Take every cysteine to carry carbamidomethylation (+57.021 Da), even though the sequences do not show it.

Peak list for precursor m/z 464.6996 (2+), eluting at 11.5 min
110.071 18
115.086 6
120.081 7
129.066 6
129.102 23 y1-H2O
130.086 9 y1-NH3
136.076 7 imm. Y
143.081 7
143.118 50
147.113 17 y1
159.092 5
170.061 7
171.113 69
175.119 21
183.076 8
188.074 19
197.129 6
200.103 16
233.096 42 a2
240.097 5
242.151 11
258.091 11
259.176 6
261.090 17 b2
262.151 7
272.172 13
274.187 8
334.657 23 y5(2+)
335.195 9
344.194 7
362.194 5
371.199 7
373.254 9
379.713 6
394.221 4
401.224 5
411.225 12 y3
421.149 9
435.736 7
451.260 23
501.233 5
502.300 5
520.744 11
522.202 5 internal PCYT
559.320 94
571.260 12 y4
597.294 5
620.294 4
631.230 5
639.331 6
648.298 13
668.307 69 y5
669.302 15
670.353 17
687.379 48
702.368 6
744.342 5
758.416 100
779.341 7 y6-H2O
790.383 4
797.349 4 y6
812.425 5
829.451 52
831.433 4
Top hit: MEPCYTK [secure, 99%]
Monoisotopic mass: 927.3830 Da | Share of listed intensity explained: 24% | Bond coverage: 5 of 6 | Source protein: Protein Niban 1 (Niban1, Q3UW53) | Location: 405-411 | Stretches of unproven order: Y5-T6

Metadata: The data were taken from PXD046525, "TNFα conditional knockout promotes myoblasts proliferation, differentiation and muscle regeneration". Species of origin: Mus musculus. Experimental condition: material: primary myoblasts; genotype: floxed control (Tnf flox); time: 2 days differentiation; extract: nuclear protein fraction. Protease used: trypsin. How were the spectra acquired? On Orbitrap Exploris 480, using HCD.